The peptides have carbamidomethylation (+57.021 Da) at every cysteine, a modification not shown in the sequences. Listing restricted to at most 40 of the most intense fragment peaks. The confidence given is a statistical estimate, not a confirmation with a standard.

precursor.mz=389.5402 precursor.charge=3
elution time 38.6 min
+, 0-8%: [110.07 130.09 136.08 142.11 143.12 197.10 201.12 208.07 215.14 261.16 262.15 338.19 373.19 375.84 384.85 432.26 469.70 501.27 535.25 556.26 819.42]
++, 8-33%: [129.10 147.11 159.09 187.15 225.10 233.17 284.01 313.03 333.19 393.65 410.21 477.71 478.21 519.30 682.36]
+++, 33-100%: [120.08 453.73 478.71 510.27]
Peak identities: y1 at 147.11 | y2 at 333.19 | y3 at 432.26 | y4 at 519.30 | y5 at 682.36 | y6 at 819.42 | y6(2+) at 410.21 | y7(2+) at 453.73 | y8(2+) at 510.27 | b2 at 261.16 | y1-H2O at 129.10 | y1-NH3 at 130.09 | y8-H2O(2+) at 501.27 | a2 at 233.17 | int(SH-CO) at 197.10 | int(LS) at 201.12 | int(SH) at 225.10 | int(LSH) at 338.19 | imm(H) at 110.07 | imm(F) at 120.08 | imm(Y) at 136.08 | imm(W) at 159.09
Top candidate: FLSHYSVWK, 0.99
PTMs: none; Theoretical neutral mass: 1165.5920 Da; Precursor mass error: +5.8 ppm; Explained intensity: 66%; Species: Homo sapiens; Observed mass: 1165.599 Da

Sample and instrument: Species: Homo sapiens. Tandem mass spectra were obtained by HCD.